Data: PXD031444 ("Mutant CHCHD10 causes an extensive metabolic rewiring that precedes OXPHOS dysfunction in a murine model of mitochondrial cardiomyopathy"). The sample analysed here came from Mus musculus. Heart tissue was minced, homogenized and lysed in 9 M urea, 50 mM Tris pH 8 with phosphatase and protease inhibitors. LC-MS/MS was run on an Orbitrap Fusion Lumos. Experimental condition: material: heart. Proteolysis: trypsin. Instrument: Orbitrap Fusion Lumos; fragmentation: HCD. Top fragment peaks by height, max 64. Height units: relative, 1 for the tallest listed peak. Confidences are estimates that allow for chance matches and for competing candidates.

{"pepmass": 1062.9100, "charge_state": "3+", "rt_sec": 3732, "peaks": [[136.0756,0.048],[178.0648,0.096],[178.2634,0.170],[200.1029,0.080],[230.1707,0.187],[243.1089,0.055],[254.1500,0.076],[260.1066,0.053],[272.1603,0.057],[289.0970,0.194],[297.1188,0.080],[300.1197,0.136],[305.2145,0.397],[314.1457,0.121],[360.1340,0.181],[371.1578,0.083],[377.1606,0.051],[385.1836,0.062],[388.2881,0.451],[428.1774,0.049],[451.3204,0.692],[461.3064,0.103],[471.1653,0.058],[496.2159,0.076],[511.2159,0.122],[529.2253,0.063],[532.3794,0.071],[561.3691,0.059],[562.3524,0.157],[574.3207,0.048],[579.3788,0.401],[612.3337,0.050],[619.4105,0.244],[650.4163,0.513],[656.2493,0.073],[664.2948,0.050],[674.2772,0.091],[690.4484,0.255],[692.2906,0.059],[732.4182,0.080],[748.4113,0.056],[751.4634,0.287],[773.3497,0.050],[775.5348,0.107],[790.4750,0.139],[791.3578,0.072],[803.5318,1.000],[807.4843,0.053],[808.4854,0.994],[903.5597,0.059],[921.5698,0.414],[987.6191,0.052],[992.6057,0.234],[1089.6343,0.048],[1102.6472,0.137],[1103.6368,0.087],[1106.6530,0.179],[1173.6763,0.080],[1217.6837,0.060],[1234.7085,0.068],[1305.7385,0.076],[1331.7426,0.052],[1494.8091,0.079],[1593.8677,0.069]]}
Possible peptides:
#1 IASVK[TMTpro]PSDAGTYVC[Carbamidomethyl]QAQNALGTAQK[TMTpro]	99%
Modifications: a TMTpro tag on K5, carbamidomethylation on C14 and a TMTpro tag on K25; Formula: C125[13C]14H230N34[15N]4O44S; Calculated mass: 3185.7000 Da; Mass error: +2.6 ppm; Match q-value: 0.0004; Protein match: Basement membrane-specific heparan sulfate proteoglycan core protein (Hspg2, Q05793); Protein positions: 2493-2517; Organism: Mus musculus; Residues the ladder does not order: I1-S3, V4-K5, P6-S7, G10-T11, C14-Q15
Labelled peaks:
* 136.0756 = Imm-Y
* 200.1029 = int QA
* 243.1089 = int QN
* 254.1500 = b_3-H2O
* 260.1066 = int VC[Carbamidomethyl]
* 272.1603 = b_3
* 289.0970 = int C[Carbamidomethyl]Q
* 300.1197 = int PSD
* 305.2145 = cleaved tag
* 314.1457 = int AQN
* 360.1340 = int C[Carbamidomethyl]QA
* 371.1578 = int PSDA
* 385.1836 = int AQNA
* 428.1774 = int PSDAG
* 451.3204 = y_1
* 529.2253 = int PSDAGT
* 532.3794 = int VK[TMTpro]
* 561.3691 = y_2-H2O
* 562.3524 = y_2-NH3
* 579.3788 = y_2
* 619.4105 = int SVK[TMTpro]
* 650.4163 = y_3
* 690.4484 = int ASVK[TMTpro]
* 732.4182 = int K[TMTpro]PSD
* 751.4634 = y_4
* 775.5348 = a_5
* 790.4750 = y_5-H2O
* 803.5318 = b_5
* 808.4854 = y_5
* 903.5597 = y_6-H2O
* 921.5698 = y_6
* 987.6191 = b_7
* 992.6057 = y_7
* 1102.6472 = b_8
* 1106.6530 = y_8
* 1173.6763 = b_9
* 1217.6837 = y_9-NH3
* 1234.7085 = y_9
* 1305.7385 = y_10
* 1331.7426 = b_11
* 1494.8091 = b_12
* 1593.8677 = b_13